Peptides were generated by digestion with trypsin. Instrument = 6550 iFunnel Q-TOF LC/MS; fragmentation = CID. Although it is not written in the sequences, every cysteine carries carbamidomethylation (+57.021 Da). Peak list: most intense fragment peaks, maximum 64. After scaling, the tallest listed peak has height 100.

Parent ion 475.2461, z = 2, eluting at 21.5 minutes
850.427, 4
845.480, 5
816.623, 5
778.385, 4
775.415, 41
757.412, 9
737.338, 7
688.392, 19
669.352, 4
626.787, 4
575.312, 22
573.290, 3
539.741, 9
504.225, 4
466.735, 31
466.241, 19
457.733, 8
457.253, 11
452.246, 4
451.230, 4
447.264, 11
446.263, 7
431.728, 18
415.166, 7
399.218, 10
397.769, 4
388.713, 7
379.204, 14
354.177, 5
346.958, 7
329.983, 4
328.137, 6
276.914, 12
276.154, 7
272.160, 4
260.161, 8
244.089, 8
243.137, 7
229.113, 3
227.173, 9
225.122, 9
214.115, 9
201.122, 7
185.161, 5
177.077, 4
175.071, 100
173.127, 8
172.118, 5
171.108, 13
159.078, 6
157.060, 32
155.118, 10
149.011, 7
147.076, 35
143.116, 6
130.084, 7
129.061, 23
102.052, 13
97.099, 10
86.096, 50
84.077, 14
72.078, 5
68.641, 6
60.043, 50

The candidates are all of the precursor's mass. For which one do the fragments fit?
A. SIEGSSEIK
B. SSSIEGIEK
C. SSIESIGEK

Pick B, SSSIEGIEK.

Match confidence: secure
Peak identities: a1 = 60.043 | immonium L/I = 86.096 | a2 = 147.076 | b2-H2O = 157.060 | int. SI-CO = 173.127 | b2 = 175.071 | int. SI = 201.122 | b3-H2O = 244.089 | y2 = 276.154 | y7-H2O++ = 379.204 | y8++ = 431.728 | y4 = 446.263 | parent-H2O++ = 466.241 | parent-NH3++ = 466.735 | b5 = 504.225 | y5 = 575.312 | y6 = 688.392 | y7-H2O = 757.412 | y7 = 775.415